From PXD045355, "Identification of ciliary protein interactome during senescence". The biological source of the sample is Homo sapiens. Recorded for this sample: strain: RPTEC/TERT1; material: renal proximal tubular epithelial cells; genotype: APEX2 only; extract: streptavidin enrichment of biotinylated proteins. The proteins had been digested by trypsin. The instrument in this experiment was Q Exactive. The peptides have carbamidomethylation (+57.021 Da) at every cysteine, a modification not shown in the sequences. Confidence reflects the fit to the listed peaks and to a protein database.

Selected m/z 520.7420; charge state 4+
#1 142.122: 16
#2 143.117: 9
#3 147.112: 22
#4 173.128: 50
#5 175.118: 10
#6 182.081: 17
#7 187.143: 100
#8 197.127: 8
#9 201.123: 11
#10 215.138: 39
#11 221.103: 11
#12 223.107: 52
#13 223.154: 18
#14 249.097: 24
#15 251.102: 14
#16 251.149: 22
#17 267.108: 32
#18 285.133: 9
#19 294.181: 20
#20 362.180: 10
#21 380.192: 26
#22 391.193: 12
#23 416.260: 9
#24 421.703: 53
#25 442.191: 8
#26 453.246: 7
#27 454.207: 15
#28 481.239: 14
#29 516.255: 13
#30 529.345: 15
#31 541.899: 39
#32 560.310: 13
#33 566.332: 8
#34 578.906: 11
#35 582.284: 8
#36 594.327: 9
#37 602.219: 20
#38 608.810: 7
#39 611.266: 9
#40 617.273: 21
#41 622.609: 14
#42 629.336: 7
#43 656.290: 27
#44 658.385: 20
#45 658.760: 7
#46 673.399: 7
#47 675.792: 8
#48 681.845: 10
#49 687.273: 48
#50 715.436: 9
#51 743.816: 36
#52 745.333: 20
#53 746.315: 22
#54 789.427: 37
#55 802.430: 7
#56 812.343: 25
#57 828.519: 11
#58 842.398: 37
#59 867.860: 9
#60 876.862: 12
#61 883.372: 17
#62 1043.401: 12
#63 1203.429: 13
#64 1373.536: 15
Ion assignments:
| m/z | ion |
|---|---|
| 147.11 | y1 |
| 294.18 | y2 |
| 454.21 | y3 |
| 617.27 | y4 |
| 746.32 | y5 |
| 883.37 | y6 |
| 442.19 | y6++ |
| 1043.40 | y7 |
| 1203.43 | y8 |
| 602.22 | y8++ |
| 658.76 | y9++ |
| 1373.54 | y10 |
| 687.27 | y10++ |
| 743.82 | y11++ |
| 812.34 | y12++ |
| 541.90 | y12+++ |
| 876.86 | y13++ |
| 622.61 | y14+++ |
| 656.29 | y15+++ |
| 215.14 | b2 |
| 594.33 | b5 |
| 867.86 | y13-H2O++ |
| 197.13 | b2-H2O |
| 187.14 | a2 |
| 566.33 | a5 |
| 223.15 | internal HL-CO |
| 249.10 | internal EH-H2O |
| 251.15 | internal HL |
| 267.11 | internal EH |
| 362.18 | internal LEH-H2O |
| 380.19 | internal LEH |
| 481.24 | internal TLEH |
Best hit: ITLEHLGICCHEYCFK (99%)
Modified residues: only the fixed ones
Precursor error: +0.6 ppm
Matched intensity: 57%
Bonds covered: 15 of 15
Taxon: Homo sapiens
Neutral mass: 2078.939 Da
Order not shown by the fragments: none